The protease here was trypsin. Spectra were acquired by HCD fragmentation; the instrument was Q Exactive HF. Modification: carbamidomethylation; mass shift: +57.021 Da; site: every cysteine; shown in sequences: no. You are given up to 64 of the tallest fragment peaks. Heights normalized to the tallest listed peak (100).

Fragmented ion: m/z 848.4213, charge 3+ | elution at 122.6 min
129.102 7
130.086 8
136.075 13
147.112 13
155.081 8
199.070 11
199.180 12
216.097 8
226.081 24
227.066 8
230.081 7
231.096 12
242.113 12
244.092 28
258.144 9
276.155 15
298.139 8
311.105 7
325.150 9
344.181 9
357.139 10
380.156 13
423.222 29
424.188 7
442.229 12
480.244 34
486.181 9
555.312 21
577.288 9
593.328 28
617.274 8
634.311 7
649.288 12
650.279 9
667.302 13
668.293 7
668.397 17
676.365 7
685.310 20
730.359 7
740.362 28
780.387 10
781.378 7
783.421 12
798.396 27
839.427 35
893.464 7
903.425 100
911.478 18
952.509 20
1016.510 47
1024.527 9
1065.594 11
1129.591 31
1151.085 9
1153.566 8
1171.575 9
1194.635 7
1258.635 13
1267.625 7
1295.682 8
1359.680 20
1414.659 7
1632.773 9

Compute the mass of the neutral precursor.
Applying (m/z − 1.00728) × 3 yields 2542.242 Da.

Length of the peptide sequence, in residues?
It contains 23 residues.

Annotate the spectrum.
147.112  y1
276.155  y2
423.222  y3
480.244  y4
593.328  y5
740.362  y6
903.425  y7
1016.510  y8
1129.591  y9
1258.635  y10
1359.680  y11
1632.773  y14
244.092  b2
685.310  b7
798.396  b8
911.478  b9
1414.659  b14
129.102  y1-H2O
130.086  y1-NH3
258.144  y2-H2O
676.365  y6-CH4SO
839.427  y7-CH4SO
952.509  y8-CH4SO
1065.594  y9-CH4SO
1194.635  y10-CH4SO
1295.682  y11-CH4SO
226.081  b2-H2O
227.066  b2-NH3
380.156  b4-H2O
667.302  b7-H2O
780.387  b8-H2O
893.464  b9-H2O
216.097  a2
155.081  int. PG
231.096  int. TE
242.113  int. PGS
311.105  int. YM[Oxidation]
344.181  int. TEL
424.188  int. IYM[Oxidation]
442.229  int. PGSTV
555.312  int. PGSTVL
136.075  imm Y

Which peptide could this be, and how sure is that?
ENPGSTVLIDSATELIYM[Oxidation]LGFEK
ID confidence: near certain, 99%

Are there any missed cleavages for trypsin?
No site was missed.

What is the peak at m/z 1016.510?
Assignment for m/z 1016.510: y8, i.e. the last 8 residues (IYMLGFEK), charge 1+.